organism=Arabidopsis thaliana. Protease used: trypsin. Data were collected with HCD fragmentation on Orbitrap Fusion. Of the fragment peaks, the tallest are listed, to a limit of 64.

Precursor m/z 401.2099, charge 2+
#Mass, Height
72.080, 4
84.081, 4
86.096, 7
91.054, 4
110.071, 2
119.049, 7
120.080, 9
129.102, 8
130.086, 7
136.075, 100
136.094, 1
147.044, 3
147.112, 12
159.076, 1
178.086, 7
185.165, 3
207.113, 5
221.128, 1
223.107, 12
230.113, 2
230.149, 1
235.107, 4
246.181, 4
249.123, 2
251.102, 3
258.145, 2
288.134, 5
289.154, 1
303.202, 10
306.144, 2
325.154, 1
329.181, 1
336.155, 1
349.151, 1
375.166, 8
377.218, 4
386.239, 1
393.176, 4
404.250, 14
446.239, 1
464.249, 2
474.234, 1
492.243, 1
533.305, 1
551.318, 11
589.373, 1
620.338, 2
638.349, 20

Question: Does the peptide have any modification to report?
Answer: No modification to report.

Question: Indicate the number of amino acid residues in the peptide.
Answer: Residues: 7.

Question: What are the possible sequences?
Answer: YSFTGVK
P(correct): 99%
Also possible: n/a

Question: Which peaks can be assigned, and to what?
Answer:
136.075 imm(Y)
638.349 y6+
404.250 y4+
147.112 y1+
223.107 a2+
551.318 y5+
303.202 y3+
120.080 imm(F)
129.102 y1-H2O+
130.086 y1-NH3+
288.134 internal-FTG-H2O
207.113 internal-SF-CO
246.181 y2+
72.080 imm(V)
84.081 imm(K-NH3)
393.176 internal-SFTG
235.107 internal-SF
251.102 b2+
306.144 internal-FTG
249.123 internal-FT
620.338 y6-H2O+
258.145 internal-TGV
533.305 y5-H2O+
159.076 internal-TG
336.155 internal-SFT
386.239 y4-H2O+
221.128 internal-FT-CO

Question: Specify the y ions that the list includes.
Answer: y1, y2, y3, y4, y5 and y6.

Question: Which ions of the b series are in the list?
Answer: b2.

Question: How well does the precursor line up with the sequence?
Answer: Calculated m/z 401.2107 implies an error of -2.0 ppm.